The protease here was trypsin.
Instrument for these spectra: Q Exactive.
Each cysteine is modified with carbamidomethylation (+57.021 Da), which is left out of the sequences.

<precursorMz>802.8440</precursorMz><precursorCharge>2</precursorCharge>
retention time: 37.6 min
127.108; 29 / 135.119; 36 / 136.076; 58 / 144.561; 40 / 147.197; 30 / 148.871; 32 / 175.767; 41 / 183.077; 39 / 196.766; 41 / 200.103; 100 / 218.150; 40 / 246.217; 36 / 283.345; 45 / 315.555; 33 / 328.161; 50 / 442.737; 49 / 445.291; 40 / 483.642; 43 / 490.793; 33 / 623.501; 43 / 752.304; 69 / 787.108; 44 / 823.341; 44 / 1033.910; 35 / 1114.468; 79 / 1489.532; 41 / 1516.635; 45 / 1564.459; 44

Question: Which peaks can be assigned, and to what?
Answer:
* 218.150 = y2 +AK
* 752.304 = y6
* 823.341 = y7 +A
* 1114.468 = y9 +YQ
* 200.103 = b2 +AQ
* 328.161 = b3 +Q
* 183.077 = b2-NH3
* 136.076 = Y immonium

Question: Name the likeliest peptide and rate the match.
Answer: AQQYYQACMNEAK, probability 0.99

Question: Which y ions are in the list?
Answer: y2, y6, y7 and y9.

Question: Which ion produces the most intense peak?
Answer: Ion b2 is the peak at m/z 200.103: the first 2 residues (AQ), charge 1+.

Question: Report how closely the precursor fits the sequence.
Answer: The deviation from the calculated m/z of 802.8452 is -1.5 ppm.